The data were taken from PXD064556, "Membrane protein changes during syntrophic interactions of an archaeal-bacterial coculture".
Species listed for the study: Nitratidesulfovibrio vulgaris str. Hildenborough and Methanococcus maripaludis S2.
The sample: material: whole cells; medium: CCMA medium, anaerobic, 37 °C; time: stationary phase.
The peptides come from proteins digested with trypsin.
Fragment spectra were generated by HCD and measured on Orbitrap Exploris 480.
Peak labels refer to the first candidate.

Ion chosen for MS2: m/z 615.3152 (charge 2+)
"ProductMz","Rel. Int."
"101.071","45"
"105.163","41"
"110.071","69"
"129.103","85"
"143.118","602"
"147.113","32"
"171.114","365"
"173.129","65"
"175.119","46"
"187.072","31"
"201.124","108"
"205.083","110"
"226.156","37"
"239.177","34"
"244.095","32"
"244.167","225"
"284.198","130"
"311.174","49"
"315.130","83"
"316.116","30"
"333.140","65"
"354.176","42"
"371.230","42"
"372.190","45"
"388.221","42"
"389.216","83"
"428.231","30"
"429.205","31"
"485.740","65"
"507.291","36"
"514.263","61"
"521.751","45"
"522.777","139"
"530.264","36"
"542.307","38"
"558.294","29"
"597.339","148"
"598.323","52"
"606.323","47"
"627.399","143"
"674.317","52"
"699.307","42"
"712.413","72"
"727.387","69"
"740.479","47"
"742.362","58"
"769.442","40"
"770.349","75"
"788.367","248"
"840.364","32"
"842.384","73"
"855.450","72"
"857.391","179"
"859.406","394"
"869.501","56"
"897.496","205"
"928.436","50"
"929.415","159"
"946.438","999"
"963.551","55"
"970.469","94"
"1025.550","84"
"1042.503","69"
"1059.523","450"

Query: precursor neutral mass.
Neutral mass: 1228.616 Da; formula: (m/z − 1.00728) × 2.

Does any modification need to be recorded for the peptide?
No reportable modification.

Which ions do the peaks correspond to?
y_2 +DA at 205.083 | y_3 +Q at 333.140 | y_7 at 788.367 | y_8 +A at 859.406 | y_9 +S at 946.438 | y_10 +L at 1059.523 | y_10^2 at 530.264 | b_2 +GI at 171.114 | b_3 +L at 284.198 | b_4 +S at 371.230 | b_7 +ANR at 712.413 | b_8 +G at 769.442 | b_9 +Q at 897.496 | b_10 +Q at 1025.550 | y_2-18 at 187.072 | y_3-18 at 315.130 | y_3-17 at 316.116 | y_8-17 at 842.384 | y_9-17 at 929.415 | y_10-17 at 1042.503 | y_10-17^2 at 521.751 | a_2 at 143.118 | a_9 at 869.501 | internal-LS-28 at 173.129 | internal-LS at 201.124 | internal-QD at 244.095 | imm Q at 101.071

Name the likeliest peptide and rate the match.
  GILSANRGQQDA - strong

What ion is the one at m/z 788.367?
m/z: 788.367 | Ion: y_7 | Description: the last 7 residues (NRGQQDA), charge 1+

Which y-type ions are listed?
y2, y3, y7, y8, y9 and y10.